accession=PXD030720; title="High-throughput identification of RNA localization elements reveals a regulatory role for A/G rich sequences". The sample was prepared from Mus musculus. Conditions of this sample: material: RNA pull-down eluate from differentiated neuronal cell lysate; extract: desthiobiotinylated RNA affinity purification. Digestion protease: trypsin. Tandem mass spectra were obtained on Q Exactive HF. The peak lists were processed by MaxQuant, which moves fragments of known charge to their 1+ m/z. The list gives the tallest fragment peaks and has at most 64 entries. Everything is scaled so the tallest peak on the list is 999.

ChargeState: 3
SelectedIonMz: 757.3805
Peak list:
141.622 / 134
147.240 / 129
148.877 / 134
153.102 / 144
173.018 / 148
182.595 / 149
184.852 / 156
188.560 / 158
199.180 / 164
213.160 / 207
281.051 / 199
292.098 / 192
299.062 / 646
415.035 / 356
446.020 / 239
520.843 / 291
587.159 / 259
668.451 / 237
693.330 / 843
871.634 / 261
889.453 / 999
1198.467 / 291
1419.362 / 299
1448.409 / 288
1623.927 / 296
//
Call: IVFPSANEVFYNPVQEFNR (tentative, 60%) or another sequence or form (tentative, 40%)
Fragment matches:
- y5, 693.330
- y7 +PV, 889.453
- b2 +IV, 213.160